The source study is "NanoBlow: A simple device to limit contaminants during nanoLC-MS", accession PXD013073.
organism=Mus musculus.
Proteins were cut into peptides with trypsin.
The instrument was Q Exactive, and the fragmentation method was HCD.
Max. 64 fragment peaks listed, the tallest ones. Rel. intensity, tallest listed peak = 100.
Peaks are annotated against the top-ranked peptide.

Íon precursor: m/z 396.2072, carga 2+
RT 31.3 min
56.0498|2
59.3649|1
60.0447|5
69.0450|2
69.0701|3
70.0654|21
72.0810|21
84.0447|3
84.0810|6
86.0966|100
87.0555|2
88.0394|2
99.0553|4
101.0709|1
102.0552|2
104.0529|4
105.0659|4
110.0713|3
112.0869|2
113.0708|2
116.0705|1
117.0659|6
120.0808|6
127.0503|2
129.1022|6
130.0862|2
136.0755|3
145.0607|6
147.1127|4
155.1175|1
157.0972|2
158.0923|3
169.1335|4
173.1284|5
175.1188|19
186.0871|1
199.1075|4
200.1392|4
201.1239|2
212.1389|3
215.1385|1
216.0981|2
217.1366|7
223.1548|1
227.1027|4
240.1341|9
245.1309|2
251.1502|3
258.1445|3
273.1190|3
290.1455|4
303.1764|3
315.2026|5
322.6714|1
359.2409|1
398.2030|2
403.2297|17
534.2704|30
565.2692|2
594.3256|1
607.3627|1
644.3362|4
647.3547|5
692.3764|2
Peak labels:
* 175.1188 = y1 +R
* 290.1455 = y2 +D
* 403.2297 = y3 +L
* 534.2704 = y4 +M
* 647.3547 = y5 +I
* 145.0607 = b2 +GS
* 258.1445 = b3 +I
* 158.0923 = y1-17
* 273.1190 = y2-17
* 127.0503 = b2-18
* 240.1341 = b3-18
* 117.0659 = a2
* 173.1284 = internal SI-28
* 201.1239 = internal SI
* 217.1366 = internal IM-28
* 245.1309 = internal IM
* 60.0447 = Imm-S
* 86.0966 = Imm-L/I
* 88.0394 = Imm-D
* 104.0529 = Imm-M
* 112.0869 = Imm-R-17
Likeliest peptide: GSIMLDR (0.85); other (0.15)
Chemical formula: C32H58N10O11S | Monoisotopic mass: 790.4007 Da | Mass error: -1.1 ppm | Cleavages seen: 5 of 6 | Order not fixed by the main ion series: G1-S2